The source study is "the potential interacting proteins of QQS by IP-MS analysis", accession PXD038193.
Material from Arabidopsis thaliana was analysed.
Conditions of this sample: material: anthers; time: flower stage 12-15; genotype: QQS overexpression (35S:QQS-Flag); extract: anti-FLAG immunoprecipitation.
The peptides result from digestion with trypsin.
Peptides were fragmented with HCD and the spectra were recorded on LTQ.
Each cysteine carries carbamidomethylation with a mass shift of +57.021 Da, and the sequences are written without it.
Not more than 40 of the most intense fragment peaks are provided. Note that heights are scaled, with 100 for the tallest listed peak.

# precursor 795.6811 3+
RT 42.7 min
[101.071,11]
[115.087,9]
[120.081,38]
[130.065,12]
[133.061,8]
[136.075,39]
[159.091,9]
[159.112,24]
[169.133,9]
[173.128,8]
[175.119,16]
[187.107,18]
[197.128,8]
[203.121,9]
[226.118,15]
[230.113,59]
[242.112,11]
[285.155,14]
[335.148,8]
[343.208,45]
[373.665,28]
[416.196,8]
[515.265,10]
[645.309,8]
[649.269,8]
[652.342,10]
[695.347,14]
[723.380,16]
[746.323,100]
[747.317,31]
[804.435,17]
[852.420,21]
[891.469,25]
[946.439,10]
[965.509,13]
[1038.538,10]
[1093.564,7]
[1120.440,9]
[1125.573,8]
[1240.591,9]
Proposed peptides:
- LGNPDETYDDFTASLPANECR 0.90
Molecular formula: C100H149N27O39S
Monoisotopic mass: 2384.0227 Da
Precursor mass error: -0.5 ppm
Bonds covered: 7 of 20
Measured neutral mass: 2384.021 Da
Fragment matches:
imm. F	120.081
imm. Y	136.075
y1+	175.119
b3+	285.155
y2+	335.148
y6++	373.665
y5+	649.269
y6+	746.323
y8+	946.439
b10+	1120.440